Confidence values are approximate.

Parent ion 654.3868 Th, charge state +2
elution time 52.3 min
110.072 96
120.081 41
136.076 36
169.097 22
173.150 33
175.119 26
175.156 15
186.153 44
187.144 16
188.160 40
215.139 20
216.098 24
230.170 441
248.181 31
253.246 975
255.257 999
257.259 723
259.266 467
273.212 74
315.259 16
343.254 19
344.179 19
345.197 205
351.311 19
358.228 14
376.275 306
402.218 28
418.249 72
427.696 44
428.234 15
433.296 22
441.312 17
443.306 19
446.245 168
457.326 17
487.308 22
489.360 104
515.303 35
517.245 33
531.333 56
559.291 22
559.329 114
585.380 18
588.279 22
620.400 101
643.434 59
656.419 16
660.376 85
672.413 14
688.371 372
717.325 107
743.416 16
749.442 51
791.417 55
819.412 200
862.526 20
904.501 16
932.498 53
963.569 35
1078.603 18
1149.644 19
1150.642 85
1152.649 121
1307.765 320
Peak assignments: tag ion 230.170, b4 688.371, parent 1307.765, y1 376.275, b1 345.197, b5 819.412, b2 446.245, b3 559.329, y2 489.360, y3 620.400, a4 660.376, a2 418.249, a3 531.333, a5 791.417, b6 932.498, y4 749.442, y6 963.569, y5 862.526, internal TLE 344.179, a6 904.501, b2-H2O 428.234
Assignment: [+229.1629]-DTLEMIK[+229.1629]
Posterior probability: 99%
Not ruled out: none found
Calculated monoisotopic mass: 1306.7572 Da
Mass error: +1.4 ppm
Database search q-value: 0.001
Protein match: Glucose and ribitol dehydrogenase (KIW84_064039, A0A9D5A5M3)
Protein positions: 188-194
Measured neutral mass: 1306.759 Da
Stretches of unproven order: none

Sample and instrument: In terms of species, the sample is from Lathyrus oleraceus subsp. oleraceus. Experimental condition: material: seed protein isolate. Cleavage enzyme: trypsin. The measurements were made on Q Exactive.